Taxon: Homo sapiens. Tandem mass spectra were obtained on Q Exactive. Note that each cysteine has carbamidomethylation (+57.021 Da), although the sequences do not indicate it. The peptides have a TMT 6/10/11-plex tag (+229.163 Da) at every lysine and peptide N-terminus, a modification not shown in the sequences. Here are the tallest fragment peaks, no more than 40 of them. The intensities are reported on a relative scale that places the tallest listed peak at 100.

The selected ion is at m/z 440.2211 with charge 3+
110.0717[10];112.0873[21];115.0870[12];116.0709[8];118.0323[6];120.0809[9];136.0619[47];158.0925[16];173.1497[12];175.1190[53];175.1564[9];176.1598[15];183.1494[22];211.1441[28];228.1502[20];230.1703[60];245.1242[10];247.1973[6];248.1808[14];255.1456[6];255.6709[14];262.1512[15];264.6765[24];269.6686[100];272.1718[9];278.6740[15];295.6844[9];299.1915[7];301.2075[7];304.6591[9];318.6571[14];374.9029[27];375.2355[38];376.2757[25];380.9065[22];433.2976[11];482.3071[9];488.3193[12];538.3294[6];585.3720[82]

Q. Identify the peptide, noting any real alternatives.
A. T(+79.97)RS(+79.97)PLLSR
Confidence in the match: secure, 99%

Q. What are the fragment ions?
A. imm R-NH3 at 112.09, y1-NH3 at 158.09, y1 at 175.12, intact tag at 230.17, y2-NH3 at 245.12, y2 at 262.15, b3-H3PO4++ at 318.66, y3 at 375.24, y4 at 488.32, y5 at 585.37

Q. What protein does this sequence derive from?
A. Sperm annulus positionning complex subunit Chibby3 (CBY3, A6NI87), residues 148 to 155.

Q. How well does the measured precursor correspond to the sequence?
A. Error +0.4 ppm vs. calculated m/z 440.2209.

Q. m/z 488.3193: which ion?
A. The m/z 488.3193 peak is y4, meaning the last 4 residues (LLSR), charge 1+.